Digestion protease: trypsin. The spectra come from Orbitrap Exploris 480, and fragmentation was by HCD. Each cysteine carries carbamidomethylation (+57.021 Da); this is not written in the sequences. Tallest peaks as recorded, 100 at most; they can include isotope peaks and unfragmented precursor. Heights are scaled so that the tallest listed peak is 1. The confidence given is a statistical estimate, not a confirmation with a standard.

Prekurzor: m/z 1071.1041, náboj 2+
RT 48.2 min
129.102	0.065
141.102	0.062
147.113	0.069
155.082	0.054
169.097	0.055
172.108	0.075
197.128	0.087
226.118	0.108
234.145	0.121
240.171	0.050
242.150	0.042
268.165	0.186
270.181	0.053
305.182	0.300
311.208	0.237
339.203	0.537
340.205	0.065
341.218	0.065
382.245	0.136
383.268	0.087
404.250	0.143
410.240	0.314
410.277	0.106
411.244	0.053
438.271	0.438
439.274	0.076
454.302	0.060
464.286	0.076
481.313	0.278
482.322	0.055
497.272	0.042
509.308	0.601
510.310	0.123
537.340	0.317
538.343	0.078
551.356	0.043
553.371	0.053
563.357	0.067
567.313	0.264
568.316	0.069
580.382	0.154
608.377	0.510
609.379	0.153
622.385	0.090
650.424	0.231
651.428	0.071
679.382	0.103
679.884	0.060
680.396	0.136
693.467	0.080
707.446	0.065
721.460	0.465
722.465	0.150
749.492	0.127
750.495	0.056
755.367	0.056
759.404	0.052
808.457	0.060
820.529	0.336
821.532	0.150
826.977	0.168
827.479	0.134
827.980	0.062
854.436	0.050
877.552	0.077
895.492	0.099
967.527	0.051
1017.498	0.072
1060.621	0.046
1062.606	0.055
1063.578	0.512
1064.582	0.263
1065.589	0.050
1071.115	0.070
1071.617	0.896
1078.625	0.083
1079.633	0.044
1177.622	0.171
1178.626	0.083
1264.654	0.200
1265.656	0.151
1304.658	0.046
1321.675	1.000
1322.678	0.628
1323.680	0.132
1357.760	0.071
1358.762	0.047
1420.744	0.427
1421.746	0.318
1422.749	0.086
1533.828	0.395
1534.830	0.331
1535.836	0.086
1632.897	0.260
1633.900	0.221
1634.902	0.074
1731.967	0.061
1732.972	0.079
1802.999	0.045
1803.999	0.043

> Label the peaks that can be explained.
[(1321.675, "y13"), (1322.678, "y13 13C"), (509.308, "b6"), (339.203, "b4"), (1063.578, "y10"), (608.377, "b7"), (721.460, "b8"), (438.271, "PGLAV internal"), (1420.744, "y14"), (1533.828, "y15"), (820.529, "b9"), (1534.830, "y15 13C"), (1421.746, "y14 13C"), (537.340, "PGLAVV internal"), (410.240, "b5"), (305.182, "y3"), (481.313, "a6"), (567.313, "y5"), (1064.582, "y10 13C"), (1632.897, "y16"), (311.208, "a4"), (1633.900, "y16 13C"), (1264.654, "y12"), (268.165, "PGL internal"), (1177.622, "y11"), (580.382, "a7"), (609.379, "b7 13C"), (1265.656, "y12 13C"), (821.532, "b9 13C"), (722.465, "b8 13C"), (404.250, "y4"), (680.396, "y6"), (382.245, "a5"), (1323.680, "y13 13C2"), (510.310, "b6 13C"), (234.145, "y2"), (226.118, "b3"), (895.492, "y8"), (383.268, "LAVV internal"), (1422.749, "y14 13C2"), (1535.836, "y15 13C2"), (1178.626, "y11 13C"), (1078.625, "b12"), (693.467, "a8"), (1732.972, "y17 13C"), (538.343, "PGLAVV internal 13C"), (877.552, "b10"), (439.274, "PGLAV internal 13C"), (1634.902, "y16 13C2"), (147.113, "y1"), (568.316, "y5 13C"), (129.102, "y1-H2O"), (340.205, "b4 13C"), (341.218, "GLAV internal"), (141.102, "a2"), (1731.967, "y17"), (808.457, "y7"), (169.097, "b2"), (155.082, "PG internal"), (411.244, "b5 13C"), (270.181, "AVV internal"), (1065.589, "y10 13C2"), (1304.658, "y13-NH3"), (1060.621, "b12-H2O"), (1802.999, "y18"), (1079.633, "b12 13C"), (1803.999, "y18 13C"), (242.150, "QI internal"), (497.272, "PASQI internal")]

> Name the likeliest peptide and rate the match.
APGLAVVLVGSNPASQIYVASK [confident]

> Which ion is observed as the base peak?
m/z 1321.675 is identified as y13, representing the last 13 residues (GSNPASQIYVASK), charge 1+.

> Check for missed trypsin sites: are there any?
None.

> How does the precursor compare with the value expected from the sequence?
Computed m/z 1071.1019, giving +2.1 ppm error.

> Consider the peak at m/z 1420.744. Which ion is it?
Identity of m/z 1420.744: y14 - the last 14 residues (VGSNPASQIYVASK), charge 1+.